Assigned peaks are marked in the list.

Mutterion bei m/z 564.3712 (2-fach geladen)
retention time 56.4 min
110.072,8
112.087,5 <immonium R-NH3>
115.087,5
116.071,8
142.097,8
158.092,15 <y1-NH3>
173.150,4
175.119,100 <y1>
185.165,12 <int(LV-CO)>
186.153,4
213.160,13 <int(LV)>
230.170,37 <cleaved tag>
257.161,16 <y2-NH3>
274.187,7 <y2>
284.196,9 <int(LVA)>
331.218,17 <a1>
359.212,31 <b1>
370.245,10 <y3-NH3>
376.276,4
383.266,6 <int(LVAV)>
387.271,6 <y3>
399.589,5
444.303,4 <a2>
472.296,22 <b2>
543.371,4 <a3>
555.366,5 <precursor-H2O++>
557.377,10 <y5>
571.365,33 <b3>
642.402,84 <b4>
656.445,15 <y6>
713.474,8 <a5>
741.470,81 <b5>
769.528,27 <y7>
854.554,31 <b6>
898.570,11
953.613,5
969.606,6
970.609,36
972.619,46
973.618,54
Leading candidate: (+229.16)-ELVAVLVR [0.99]
Mods: a TMT 6/10/11-plex tag on the N-terminus
Error: +0.1 ppm
Explained intensity: 75%
Bond coverage: 7 of 7
Order not shown by the fragments: none

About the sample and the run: Sample species: Rattus norvegicus. Thermal proteome profiling is applied to tissues from animals dosed with the histone deacetylase inhibitor panobinostat, and to whole blood, to map proteome-wide thermal stability and organ-specific target and off-target engagement. Samples heated across a temperature range are multiplexed with TMT10 labels, so each run holds several temperature points. Digestion protease: trypsin. The spectra come from Q Exactive, and fragmentation was by HCD.